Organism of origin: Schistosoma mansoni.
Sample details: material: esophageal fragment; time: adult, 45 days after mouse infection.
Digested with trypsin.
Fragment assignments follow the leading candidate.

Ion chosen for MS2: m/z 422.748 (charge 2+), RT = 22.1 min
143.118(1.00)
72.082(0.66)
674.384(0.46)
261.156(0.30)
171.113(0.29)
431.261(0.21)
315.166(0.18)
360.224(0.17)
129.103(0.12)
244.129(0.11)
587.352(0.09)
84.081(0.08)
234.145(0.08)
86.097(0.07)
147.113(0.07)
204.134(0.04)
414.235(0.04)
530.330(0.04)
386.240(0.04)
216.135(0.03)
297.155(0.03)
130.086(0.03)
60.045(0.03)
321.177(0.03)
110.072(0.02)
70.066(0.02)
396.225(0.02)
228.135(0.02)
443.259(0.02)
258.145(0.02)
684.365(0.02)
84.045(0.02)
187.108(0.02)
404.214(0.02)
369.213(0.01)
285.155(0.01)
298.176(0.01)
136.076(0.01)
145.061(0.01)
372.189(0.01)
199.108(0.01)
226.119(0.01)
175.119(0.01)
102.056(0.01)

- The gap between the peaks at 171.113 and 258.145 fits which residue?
  Here the gap is 87.032, a match for serine (S) with its residue mass of 87.032.

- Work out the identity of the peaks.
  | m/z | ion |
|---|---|
| 60.045 | imm(S) |
| 72.082 | imm(V) |
| 84.081 | imm(K-NH3) |
| 129.103 | y1-H2O |
| 130.086 | y1-NH3 |
| 143.118 | a2 |
| 145.061 | int SG |
| 147.113 | y1 |
| 171.113 | b2 |
| 187.108 | y2-NH3 |
| 204.134 | y2 |
| 216.135 | y5^2 |
| 228.135 | int GVA |
| 244.129 | y3-NH3 |
| 258.145 | b3 |
| 261.156 | y3 |
| 285.155 | int AVGG |
| 297.155 | b4-H2O |
| 315.166 | b4 |
| 360.224 | y4 |
| 386.240 | a5 |
| 396.225 | b5-H2O |
| 414.235 | b5 |
| 431.261 | y5 |
| 530.330 | y6 |
| 587.352 | y7 |
| 674.384 | y8 |

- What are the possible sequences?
  AVSGVAVGGK, very strong

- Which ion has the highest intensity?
  mz=143.118; ion=a2; description=the first 2 residues (AV), charge 1+, minus CO

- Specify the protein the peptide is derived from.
  SRP40_C domain-containing protein (A0A5K4EKH2), residues 51 to 60; it is shared, with other genes numbering 1.